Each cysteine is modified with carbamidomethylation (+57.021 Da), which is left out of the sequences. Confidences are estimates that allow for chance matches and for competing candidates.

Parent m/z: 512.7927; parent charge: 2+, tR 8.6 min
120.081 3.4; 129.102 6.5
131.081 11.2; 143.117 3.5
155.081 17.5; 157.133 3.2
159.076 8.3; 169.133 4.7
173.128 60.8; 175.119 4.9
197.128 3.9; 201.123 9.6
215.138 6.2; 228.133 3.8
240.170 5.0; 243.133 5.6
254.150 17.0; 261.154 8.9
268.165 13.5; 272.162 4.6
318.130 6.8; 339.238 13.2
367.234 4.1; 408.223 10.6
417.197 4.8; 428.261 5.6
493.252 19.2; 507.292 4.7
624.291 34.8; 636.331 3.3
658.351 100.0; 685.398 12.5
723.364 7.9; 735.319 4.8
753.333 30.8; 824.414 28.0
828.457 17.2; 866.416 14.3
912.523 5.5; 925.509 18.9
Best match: VPGIPGEISR (confidence 0.99)
Mods: none
Chemical formula: C45H77N13O14
Precursor mass error: -0.4 ppm
Backbone bonds with an ion: 5 of 9
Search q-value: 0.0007
Order not shown by the fragments: P5-S9
Ions assigned: 169.13 [a2]; 175.12 [y1]; 197.13 [b2]; 254.15 [b3]; 268.17 [internal PGI]; 339.24 [a4]; 367.23 [b4]; 658.35 [y6]; 828.46 [y8]; 925.51 [y9]

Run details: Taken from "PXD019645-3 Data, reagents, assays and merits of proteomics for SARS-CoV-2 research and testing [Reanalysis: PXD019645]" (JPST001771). Recorded for this sample: material: cells. Protein digestion was performed with trypsin. What were the spectra measured on? Orbitrap Fusion Lumos.